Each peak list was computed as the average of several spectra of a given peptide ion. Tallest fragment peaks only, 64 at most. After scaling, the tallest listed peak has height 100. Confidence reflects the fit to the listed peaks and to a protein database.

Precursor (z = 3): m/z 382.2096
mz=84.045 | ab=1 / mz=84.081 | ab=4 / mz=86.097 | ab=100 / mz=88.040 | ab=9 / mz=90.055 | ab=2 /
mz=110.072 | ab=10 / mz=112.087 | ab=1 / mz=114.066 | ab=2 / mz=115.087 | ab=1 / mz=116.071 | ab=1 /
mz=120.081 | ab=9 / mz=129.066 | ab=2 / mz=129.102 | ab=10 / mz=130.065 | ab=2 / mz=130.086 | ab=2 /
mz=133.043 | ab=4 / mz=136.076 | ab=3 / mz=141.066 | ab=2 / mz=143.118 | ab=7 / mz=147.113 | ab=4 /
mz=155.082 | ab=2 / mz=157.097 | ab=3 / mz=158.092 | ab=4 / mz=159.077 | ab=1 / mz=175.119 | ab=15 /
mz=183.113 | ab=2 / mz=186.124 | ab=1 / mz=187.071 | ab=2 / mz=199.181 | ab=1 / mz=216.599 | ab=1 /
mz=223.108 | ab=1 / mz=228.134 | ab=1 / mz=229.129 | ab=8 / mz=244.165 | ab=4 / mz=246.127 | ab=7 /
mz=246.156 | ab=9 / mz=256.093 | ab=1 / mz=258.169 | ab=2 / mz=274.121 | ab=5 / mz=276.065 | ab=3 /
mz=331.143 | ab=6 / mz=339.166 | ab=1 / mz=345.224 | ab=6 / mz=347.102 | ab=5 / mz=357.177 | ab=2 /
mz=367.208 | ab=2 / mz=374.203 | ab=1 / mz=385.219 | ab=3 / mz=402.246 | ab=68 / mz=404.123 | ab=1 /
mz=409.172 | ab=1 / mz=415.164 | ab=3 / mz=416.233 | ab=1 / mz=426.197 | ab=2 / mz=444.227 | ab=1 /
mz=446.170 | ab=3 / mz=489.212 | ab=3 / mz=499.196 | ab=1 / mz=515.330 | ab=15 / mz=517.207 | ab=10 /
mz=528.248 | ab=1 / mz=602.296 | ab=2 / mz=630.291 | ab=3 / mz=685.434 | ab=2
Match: ADC[Carbamidomethyl]LGIIGVAR [high]
Modifications: carbamidomethylation on C3
Molecular formula: C48H85N15O15S
Explained intensity: 79%
Backbone bonds with an ion: 9 of 10
Source protein: Phenylalanine--tRNA ligase beta subunit (pheT, P07395)
Position in protein: 167-177
Protein's organism: Escherichia coli
Annotated peaks: 86.10 (Imm-L/I), 402.25 (y4), 515.33 (y5), 175.12 (y1), 129.10 (internal-GV-CO), 517.21 (b5), 88.04 (Imm-D), 246.16 (y2), 229.13 (y2-NH3), 246.13 (internal-C[Carbamidomethyl]L-CO), 331.14 (internal-C[Carbamidomethyl]LG), 345.22 (y3), 274.12 (internal-C[Carbamidomethyl]L), 347.10 (b3), 133.04 (Imm-C(cam)), 158.09 (y1-NH3), 157.10 (internal-GV), 630.29 (b6), 276.07 (internal-DC[Carbamidomethyl]), 385.22 (y4-NH3), 446.17 (internal-DC[Carbamidomethyl]LG), 489.21 (a5), 602.30 (a6), 258.17 (y5 2+), 685.43 (y7), 187.07 (b2), 228.13 (internal-GVA), 499.20 (b5-H2O), 159.08 (a2), 444.23 (internal-C[Carbamidomethyl]LGI), 112.09 (Imm-R-NH3)

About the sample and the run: Species of origin: Escherichia coli. For these spectra the fragmentation method was HCD.